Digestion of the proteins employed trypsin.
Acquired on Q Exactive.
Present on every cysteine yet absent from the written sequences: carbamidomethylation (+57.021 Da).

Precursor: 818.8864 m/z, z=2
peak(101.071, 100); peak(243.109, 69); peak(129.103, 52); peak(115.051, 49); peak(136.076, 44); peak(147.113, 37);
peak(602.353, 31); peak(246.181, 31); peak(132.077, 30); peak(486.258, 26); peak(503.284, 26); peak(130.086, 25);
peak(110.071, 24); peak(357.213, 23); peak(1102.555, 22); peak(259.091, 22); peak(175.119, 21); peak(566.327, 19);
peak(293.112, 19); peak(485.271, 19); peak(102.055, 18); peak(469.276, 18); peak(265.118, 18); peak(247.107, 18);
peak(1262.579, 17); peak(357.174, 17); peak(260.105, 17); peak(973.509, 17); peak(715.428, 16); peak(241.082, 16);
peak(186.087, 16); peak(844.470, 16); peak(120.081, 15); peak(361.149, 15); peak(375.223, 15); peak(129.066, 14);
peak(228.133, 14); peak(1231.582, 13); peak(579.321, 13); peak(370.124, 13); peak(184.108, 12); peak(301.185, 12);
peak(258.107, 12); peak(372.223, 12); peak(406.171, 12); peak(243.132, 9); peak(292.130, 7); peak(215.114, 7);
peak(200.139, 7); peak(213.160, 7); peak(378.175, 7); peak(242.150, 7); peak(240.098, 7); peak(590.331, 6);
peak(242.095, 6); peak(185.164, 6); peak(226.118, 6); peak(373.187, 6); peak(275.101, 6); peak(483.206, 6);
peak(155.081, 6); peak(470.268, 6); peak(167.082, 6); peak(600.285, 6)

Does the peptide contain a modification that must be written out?
None to report.

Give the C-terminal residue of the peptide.
K, lysine.

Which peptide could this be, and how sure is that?
GGQYEEEELVQEVK
Confidence: firm

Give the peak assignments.
101.071 immonium Q, 102.055 immonium E, 115.051 b2, 129.103 y1-H2O, 130.086 y1-NH3, 136.076 immonium Y, 147.113 y1, 185.164 internal LV-CO, 186.087 internal GQ, 200.139 internal VQ-CO, 213.160 internal LV, 215.114 a3, 228.133 internal VQ, 240.098 internal QE-H2O, 241.082 internal EE-H2O, 243.109 b3, 243.132 internal EL, 246.181 y2, 258.107 internal QE, 259.091 internal EE, 265.118 internal YE-CO, 275.101 internal YE-H2O, 292.130 internal QY, 293.112 internal YE, 357.174 internal VQE, 357.213 y3-H2O, 375.223 y3, 378.175 a4, 406.171 b4, 485.271 y4-H2O, 486.258 y4-NH3, 503.284 y4, 602.353 y5, 715.428 y6, 844.470 y7, 973.509 y8, 1102.555 y9, 1231.582 y10